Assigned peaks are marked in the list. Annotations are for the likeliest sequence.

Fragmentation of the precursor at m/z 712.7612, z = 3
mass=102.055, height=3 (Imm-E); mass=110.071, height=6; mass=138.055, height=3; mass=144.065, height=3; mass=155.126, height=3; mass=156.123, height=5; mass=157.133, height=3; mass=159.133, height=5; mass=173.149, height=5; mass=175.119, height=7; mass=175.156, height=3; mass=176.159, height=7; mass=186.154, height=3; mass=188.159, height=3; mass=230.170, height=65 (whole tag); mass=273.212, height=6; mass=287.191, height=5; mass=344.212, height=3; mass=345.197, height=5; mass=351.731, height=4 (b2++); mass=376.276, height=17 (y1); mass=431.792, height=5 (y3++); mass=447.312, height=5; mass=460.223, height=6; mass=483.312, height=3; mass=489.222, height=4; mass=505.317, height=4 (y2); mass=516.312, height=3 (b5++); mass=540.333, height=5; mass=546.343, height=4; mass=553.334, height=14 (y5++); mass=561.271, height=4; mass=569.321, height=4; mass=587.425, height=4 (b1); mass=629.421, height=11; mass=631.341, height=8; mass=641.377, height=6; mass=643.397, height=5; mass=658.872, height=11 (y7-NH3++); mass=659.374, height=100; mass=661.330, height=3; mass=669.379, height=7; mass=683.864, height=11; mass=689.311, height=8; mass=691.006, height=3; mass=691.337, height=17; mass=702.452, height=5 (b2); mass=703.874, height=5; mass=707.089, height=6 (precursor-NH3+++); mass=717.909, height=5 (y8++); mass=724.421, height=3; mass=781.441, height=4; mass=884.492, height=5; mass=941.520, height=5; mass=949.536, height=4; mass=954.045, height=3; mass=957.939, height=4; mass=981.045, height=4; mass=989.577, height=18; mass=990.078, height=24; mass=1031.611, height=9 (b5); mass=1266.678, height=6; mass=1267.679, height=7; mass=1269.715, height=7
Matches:
#1 [TMT6plex]-K[TMT6plex]DTLDNEK[TMT6plex]EK[TMT6plex] (99%)
Monoisotopic mass: 2135.2609 Da | Observed mass: 2135.262 Da | Order not shown by the fragments: T3-D5, N6-E7

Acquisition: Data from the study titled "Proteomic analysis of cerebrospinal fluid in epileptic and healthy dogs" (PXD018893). The material is from Canis lupus familiaris. Sample conditions: material: cerebrospinal fluid. Peptides were generated by digestion with trypsin. Spectrometer: Q Exactive Plus.